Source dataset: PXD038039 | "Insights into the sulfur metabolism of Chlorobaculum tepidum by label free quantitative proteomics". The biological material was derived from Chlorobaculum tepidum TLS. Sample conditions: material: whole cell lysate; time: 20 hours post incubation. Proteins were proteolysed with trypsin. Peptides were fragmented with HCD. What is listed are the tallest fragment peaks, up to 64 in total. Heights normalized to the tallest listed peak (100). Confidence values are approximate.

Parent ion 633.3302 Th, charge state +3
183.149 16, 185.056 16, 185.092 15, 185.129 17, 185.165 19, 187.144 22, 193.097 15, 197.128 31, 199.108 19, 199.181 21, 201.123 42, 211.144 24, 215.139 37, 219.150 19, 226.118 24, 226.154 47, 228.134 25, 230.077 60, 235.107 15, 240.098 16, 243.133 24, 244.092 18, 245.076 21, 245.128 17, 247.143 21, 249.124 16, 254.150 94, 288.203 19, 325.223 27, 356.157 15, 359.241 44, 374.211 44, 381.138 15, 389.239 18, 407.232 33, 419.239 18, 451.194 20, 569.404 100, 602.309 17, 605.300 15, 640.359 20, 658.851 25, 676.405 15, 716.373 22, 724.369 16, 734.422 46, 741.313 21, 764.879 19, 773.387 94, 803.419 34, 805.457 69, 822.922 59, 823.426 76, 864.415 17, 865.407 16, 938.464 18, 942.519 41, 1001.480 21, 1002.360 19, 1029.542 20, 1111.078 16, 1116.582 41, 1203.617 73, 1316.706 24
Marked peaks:
b3	254.150
y14++	773.387
y15++ isotope	823.426
y11	1203.617
y7	805.457
y15++	822.922
a3	226.154
y6	734.422
y3	359.241
y8	942.519
y10	1116.582
y12++	658.851
y12	1316.706
y13++	716.373
y9	1029.542
y14-NH3++	764.879
b10-H2O	938.464
y11++	602.309
Assignment: GPVVNN[Deamidated]LSSSHALFDIAR
How sure: likely, 80%
Not ruled out: GPVVN[Deamidated]NLSSSHALFDIAR - unlikely, 15%
Taxon: Chlorobaculum tepidum